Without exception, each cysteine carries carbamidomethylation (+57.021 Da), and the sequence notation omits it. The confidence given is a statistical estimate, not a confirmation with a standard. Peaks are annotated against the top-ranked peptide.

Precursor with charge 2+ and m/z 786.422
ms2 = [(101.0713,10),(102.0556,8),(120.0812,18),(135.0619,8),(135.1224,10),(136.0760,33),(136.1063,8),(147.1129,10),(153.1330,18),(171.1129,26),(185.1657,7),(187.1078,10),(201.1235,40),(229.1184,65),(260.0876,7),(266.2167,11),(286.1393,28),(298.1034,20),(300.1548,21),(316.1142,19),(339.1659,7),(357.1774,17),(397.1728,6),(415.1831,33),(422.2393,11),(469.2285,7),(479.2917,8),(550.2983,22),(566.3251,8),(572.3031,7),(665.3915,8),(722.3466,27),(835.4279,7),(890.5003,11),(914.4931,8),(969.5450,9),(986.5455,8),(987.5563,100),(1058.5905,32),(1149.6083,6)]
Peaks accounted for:
* 101.0713 = immonium Q
* 102.0556 = immonium E
* 135.1224 = y1-18
* 136.1063 = y1-17
* 153.1330 = y1
* 171.1129 = internal VA
* 201.1235 = a2
* 229.1184 = b2
* 266.2167 = y2
* 286.1393 = internal ADV
* 298.1034 = internal EAD-18
* 300.1548 = b3
* 316.1142 = internal EAD
* 357.1774 = internal ADVA
* 397.1728 = b4-18
* 415.1831 = b4
* 422.2393 = internal PPQV
* 550.2983 = internal PPQVQ
* 566.3251 = y5
* 665.3915 = y6
* 890.5003 = y8
* 969.5450 = y9-18
* 987.5563 = y9
* 1058.5905 = y10
Suggested sequence: VEADVAPPQVQGDLK(+6.02)
Match confidence: 99%
Competing matches: none
PTMs: a heavy SILAC label on K15; Chemical formula: C62[13C]6H112N18O24; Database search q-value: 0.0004; Observed mass: 1570.829 Da

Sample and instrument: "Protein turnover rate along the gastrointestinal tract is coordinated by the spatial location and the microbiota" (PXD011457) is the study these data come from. The biological material was derived from Mus musculus. Sample conditions: treatment: germ-free. Protease: trypsin. Precursors were fragmented using HCD.